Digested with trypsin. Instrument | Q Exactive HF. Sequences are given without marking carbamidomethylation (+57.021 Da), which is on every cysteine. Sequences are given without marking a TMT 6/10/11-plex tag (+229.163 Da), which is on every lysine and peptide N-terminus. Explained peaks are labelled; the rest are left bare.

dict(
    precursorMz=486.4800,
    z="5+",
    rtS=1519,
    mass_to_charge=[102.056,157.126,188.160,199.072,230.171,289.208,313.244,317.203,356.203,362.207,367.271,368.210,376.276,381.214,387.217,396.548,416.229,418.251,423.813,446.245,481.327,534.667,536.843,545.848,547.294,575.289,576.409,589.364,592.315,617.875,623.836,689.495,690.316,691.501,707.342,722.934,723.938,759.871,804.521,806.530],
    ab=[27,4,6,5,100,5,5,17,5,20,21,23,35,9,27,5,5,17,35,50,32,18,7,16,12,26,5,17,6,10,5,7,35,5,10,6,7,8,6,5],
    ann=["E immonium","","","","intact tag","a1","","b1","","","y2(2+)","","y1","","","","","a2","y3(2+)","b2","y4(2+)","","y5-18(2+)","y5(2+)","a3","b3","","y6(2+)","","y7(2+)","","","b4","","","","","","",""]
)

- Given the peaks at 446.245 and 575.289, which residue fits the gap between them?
  Observed 129.044, residue mass 129.043, matched to glutamate (E).

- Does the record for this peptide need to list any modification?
  Yes, list oxidation on M5.

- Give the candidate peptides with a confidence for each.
  1. SEEDM[Oxidation]KGSEDLKK - 0.90

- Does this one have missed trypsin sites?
  The missed-cleavage count is 2, with no cut after K6 and K12.

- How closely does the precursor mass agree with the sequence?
  The theoretical m/z is 486.4740, which gives an error of +12.2 ppm.

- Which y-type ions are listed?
  y1, y2, y3, y4, y5, y6 and y7.